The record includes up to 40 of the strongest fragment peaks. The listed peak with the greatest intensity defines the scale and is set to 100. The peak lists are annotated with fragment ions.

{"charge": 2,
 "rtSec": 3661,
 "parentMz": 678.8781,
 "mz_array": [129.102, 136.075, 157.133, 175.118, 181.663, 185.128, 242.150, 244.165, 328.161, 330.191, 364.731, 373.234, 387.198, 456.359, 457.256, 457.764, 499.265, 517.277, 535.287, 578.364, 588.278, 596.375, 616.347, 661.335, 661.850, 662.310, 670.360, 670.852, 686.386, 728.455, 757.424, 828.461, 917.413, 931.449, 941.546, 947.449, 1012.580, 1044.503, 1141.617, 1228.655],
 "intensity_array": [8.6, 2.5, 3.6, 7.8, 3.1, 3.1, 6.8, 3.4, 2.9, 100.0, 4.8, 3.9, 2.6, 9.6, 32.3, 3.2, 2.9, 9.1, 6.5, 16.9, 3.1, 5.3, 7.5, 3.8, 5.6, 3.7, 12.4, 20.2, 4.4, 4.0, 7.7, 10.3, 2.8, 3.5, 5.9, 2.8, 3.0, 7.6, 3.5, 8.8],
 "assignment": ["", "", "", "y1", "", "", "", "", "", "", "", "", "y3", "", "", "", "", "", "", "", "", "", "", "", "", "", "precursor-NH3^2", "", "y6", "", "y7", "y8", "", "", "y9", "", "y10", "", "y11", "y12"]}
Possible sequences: {"KSEALAASVLPDR": "99%"}
Elemental formula: C58H101N17O20; Error: +0.6 ppm; Explained intensity: 19%; Bonds covered: 9 of 12; Source protein: Small ribosomal subunit protein uS5 (rpsE, P9WH33); Residues: 206-218; Taxon: Mycobacterium tuberculosis; Neutral mass: 1355.742 Da; Order taken from the database: S8-L10, P11-D12

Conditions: Origin (species): Mycobacterium tuberculosis H37Rv. Protein cleavage by trypsin. Instrument: Orbitrap Eclipse.